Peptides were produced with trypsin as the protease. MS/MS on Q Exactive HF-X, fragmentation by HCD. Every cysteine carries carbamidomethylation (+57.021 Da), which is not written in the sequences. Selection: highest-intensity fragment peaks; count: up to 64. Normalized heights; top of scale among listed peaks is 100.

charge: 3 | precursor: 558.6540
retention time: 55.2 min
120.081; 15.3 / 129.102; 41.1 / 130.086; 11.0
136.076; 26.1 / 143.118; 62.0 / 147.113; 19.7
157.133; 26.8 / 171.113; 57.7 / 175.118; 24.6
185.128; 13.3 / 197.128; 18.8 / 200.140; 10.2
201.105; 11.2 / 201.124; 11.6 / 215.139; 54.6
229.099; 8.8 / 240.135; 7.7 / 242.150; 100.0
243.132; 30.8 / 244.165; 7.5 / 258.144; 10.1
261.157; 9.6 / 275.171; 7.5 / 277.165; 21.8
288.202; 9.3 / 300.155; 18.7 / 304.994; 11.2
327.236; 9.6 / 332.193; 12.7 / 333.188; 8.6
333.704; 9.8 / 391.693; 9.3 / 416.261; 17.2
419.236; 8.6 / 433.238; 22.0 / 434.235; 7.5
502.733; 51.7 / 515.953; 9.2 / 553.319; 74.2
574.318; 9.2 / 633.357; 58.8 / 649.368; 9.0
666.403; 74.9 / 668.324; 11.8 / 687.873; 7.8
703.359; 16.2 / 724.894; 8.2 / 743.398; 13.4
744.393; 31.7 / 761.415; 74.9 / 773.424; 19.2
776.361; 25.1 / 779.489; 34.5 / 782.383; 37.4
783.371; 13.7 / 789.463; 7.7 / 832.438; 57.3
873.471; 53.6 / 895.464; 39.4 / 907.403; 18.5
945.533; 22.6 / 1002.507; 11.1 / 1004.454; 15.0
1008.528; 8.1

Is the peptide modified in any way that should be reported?
No, none to report.

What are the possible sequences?
KPGQADANLILHQLR
Match confidence: confident

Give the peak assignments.
175.118 y1, 288.202 y2, 416.261 y3, 553.319 y4, 277.165 y4(2+), 666.403 y5, 333.704 y5(2+), 779.489 y6, 724.894 y13(2+), 773.424 y14(2+), 515.953 y14(3+), 668.324 b7, 782.383 b8, 391.693 b8(2+), 895.464 b9, 1008.528 b10, 649.368 y5-NH3, 687.873 y12-NH3(2+)